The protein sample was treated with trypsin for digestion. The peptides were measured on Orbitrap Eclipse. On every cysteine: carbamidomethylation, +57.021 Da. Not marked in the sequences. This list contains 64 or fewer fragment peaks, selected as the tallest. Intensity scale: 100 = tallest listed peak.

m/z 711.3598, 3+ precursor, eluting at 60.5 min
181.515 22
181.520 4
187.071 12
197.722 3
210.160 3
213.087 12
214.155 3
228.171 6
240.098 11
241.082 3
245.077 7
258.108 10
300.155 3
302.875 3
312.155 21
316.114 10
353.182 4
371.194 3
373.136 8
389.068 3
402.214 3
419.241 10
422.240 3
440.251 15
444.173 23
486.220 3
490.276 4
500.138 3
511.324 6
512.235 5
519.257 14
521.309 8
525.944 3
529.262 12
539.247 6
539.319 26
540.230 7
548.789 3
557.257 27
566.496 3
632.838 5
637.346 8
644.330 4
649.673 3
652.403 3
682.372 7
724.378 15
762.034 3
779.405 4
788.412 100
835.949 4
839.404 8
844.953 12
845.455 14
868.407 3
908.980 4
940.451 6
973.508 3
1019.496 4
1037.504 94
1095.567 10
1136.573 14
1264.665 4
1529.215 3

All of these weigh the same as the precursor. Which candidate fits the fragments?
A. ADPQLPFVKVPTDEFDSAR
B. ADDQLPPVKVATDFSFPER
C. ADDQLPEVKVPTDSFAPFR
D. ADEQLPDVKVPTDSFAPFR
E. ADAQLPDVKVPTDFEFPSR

D = ADEQLPDVKVPTDSFAPFR.

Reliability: 99%
Assignments:
  187.071 b2
  213.087 int(PD)
  228.171 int(VK)
  240.098 int(EQ-H2O)
  245.077 int(DE)
  258.108 int(EQ)
  312.155 int(PDV)
  316.114 b3
  353.182 int(EQL-H2O)
  371.194 int(EQL)
  373.136 int(DEQ)
  402.214 y3-NH3
  419.241 y3
  440.251 int(PDVK)
  444.173 b4
  486.220 int(DEQL)
  490.276 y4
  519.257 y9^2
  529.262 a5
  539.247 b5-H2O
  539.319 int(PDVKV)
  540.230 b5-NH3
  557.257 b5
  632.838 y11^2
  637.346 y5
  682.372 y12^2
  724.378 y6
  779.405 y14-H2O^2
  788.412 y14^2
  835.949 y15-H2O^2
  839.404 y7
  844.953 y15^2
  845.455 y15^2 iso1
  868.407 b8
  908.980 y16^2
  940.451 y8
  973.508 y17^2
  1019.496 y9-H2O
  1037.504 y9
  1095.567 b10
  1136.573 y10
  1264.665 y11